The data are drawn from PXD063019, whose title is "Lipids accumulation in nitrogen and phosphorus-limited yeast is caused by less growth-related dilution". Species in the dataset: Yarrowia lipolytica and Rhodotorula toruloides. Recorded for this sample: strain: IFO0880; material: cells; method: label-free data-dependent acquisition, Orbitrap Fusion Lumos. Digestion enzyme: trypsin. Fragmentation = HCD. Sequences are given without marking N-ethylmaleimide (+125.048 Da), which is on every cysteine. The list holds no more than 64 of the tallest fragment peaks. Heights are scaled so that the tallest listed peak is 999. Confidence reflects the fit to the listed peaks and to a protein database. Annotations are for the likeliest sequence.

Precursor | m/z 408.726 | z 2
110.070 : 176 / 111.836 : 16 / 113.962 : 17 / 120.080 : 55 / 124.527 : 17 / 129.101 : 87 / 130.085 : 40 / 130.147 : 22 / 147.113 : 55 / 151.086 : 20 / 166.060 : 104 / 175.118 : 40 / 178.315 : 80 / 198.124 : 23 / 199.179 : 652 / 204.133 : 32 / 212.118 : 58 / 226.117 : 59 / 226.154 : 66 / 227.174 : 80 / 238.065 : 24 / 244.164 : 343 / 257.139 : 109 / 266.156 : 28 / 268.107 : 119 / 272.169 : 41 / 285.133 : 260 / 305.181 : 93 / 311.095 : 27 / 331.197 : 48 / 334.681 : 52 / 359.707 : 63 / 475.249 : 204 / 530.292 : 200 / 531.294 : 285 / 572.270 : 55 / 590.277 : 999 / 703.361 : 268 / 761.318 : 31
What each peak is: y1 = 147.11 | y2 = 244.16 | y3 = 331.20 | y5 = 475.25 | y6 = 590.28 | y7 = 703.36 | b2 = 227.17 | y1-18 = 129.10 | y1-17 = 130.09 | y2-18 = 226.15 | y6-18 = 572.27 | a2 = 199.18
Matches:
  LIDGSSPK: 99%
Mods: none
Formula: C35H61N9O13
Monoisotopic mass: 815.4389 Da
Share of listed intensity explained: 59%
Bond coverage: 6 of 7
Order not fixed by the main ion series: G4-S5